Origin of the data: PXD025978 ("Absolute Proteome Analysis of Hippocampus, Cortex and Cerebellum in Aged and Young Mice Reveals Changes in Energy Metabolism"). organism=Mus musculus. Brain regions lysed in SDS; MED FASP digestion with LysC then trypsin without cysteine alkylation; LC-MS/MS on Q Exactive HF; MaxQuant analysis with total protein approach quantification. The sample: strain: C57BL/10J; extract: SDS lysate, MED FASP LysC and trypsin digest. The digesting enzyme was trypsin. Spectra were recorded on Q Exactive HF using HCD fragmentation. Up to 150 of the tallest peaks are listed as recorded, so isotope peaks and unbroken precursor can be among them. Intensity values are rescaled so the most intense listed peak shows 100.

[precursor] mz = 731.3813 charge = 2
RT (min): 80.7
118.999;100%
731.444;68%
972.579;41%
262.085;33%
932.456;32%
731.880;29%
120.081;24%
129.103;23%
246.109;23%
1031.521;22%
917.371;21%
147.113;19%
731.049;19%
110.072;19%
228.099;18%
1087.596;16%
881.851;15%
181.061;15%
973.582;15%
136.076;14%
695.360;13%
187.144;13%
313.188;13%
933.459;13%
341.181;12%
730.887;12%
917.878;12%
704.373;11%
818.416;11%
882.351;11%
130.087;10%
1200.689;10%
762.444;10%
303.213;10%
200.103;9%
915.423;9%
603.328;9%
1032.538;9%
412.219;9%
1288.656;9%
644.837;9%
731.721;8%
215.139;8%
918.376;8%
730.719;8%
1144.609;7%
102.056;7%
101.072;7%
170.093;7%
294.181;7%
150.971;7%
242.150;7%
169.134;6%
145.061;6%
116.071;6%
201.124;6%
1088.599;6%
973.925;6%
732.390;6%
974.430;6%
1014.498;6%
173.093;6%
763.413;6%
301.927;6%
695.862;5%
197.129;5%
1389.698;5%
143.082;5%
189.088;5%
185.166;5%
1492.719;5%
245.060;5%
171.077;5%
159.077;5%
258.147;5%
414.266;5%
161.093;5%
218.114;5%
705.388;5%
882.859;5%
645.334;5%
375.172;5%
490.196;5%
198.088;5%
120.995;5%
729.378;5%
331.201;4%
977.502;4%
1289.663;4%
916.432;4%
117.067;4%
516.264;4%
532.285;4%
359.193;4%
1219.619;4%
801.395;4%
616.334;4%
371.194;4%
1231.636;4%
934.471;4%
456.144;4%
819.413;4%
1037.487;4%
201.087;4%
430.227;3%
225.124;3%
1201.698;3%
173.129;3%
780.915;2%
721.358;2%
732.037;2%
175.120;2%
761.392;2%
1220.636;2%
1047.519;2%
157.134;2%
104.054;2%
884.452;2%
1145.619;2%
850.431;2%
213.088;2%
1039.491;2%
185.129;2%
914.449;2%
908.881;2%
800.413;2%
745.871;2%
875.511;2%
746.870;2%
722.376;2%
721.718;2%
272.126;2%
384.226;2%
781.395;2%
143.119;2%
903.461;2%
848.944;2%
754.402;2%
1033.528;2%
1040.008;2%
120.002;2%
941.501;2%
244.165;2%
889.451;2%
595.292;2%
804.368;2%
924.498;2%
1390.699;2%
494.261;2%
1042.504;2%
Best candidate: NM(ox)IDPLGTSSLGLK - high, 90%
Molecular formula: C62H108N16O22S
Bond coverage: 6 of 13
Organism: Mus musculus
Residues the ladder does not order: N1-M2, G7-L13
Identified fragments: y(1)+ (147.113), y(8)+ (762.444), y(9)+ (875.511), y(10)+ (972.579), y(11)+ (1087.596), y(12)+ (1200.689), b(2)+ (262.085), b(3)+ (375.172), b(4)+ (490.196), y(1)-H2O+ (129.103), y(1)-NH3+ (130.087), b(2)-CH4SO+ (198.088), b(2)-NH3+ (245.060), parent-H2O++ (722.376), Imm-M (104.054), y(10)+ iso1 (973.582), y(11)+ iso1 (1088.599), y(12)+ iso1 (1201.698)